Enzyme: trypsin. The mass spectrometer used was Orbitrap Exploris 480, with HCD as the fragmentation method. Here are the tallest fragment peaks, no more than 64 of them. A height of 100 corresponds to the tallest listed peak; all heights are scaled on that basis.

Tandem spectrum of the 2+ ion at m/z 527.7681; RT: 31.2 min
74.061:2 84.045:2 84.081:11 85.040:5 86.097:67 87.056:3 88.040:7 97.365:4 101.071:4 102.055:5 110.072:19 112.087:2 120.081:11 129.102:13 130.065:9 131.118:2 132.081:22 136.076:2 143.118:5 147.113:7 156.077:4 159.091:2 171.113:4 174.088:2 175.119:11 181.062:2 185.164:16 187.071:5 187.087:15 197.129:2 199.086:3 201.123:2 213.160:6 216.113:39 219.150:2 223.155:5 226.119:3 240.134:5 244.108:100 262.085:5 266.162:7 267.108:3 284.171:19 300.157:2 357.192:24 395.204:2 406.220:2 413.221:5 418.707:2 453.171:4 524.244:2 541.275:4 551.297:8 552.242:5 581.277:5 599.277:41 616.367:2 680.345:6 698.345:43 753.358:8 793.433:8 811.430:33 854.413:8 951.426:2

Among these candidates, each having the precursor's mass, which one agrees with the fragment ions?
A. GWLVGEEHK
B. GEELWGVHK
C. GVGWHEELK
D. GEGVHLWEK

Option A: GWLVGEEHK. For the b and y ions, the match counts are 8 for A, 3 for B, 1 for C and 4 for D.

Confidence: very high
Assigned peaks: 84.045 -> Imm-E-H2O; 84.081 -> Imm-K-NH3; 86.097 -> Imm-L/I; 102.055 -> Imm-E; 110.072 -> Imm-H; 129.102 -> y1-H2O; 147.113 -> y1; 159.091 -> Imm-W; 185.164 -> internal LV-CO; 187.071 -> internal GE; 213.160 -> internal LV; 216.113 -> a2; 244.108 -> b2; 266.162 -> y2-H2O; 267.108 -> internal EH; 284.171 -> y2; 357.192 -> b3; 395.204 -> y3-H2O; 406.220 -> y7 2+; 453.171 -> internal GEEH; 524.244 -> y4-H2O; 599.277 -> y5; 698.345 -> y6; 753.358 -> b7-H2O; 811.430 -> y7